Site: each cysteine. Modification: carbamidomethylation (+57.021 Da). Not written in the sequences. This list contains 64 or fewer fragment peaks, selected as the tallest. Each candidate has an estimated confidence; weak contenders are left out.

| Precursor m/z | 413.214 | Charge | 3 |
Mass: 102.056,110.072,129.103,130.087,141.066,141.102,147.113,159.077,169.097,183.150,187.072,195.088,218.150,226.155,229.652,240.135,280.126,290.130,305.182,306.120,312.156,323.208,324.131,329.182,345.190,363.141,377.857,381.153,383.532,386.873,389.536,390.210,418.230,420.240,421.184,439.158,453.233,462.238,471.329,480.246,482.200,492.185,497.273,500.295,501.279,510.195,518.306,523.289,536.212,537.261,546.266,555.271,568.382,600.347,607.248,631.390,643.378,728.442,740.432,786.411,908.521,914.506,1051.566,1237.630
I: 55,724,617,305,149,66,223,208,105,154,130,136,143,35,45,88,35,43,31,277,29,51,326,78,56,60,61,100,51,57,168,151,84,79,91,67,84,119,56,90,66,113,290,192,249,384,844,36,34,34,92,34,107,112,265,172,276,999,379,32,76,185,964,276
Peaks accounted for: 728.442 -> y7, 1051.566 -> y10, 518.306 -> y5, 110.072 -> imm. H, 129.103 -> y1-H2O, 510.195 -> b5, 324.131 -> b3, 130.087 -> y1-NH3, 306.120 -> b3-H2O, 1237.630 -> precursor, 607.248 -> b6, 501.279 -> y5-NH3, 147.113 -> y1, 159.077 -> a2, 500.295 -> y5-H2O, 914.506 -> y9, 631.390 -> y6, 389.536 -> y11+++, 195.088 -> int HG, 187.072 -> b2, 492.185 -> b5-H2O, 381.153 -> b4, 546.266 -> b11++, 421.184 -> int HGEP, 420.240 -> y8-H2O++, 439.158 -> int DHGE, 482.200 -> a5, 363.141 -> b4-H2O, 102.056 -> imm. E, 537.261 -> b11-H2O++, 305.182 -> y3
Peptide: ADHGEPIGRGTK (prob. 0.99)
Modified residues: none | Molecular formula: C51H84N18O18 | Calculated monoisotopic mass: 1236.6211 Da | Bonds covered: 9 of 11 | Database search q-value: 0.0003 | Species: Mus musculus | Precursor neutral mass: 1236.620 Da | Residues the ladder does not order: G8-R9, G10-T11

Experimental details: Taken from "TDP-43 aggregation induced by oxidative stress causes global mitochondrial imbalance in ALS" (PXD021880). In terms of species, the sample is from Mus musculus. Peptides were generated by digestion with trypsin. Run on Q Exactive HF. The software merged each recognised isotope cluster into one peak at charge 1.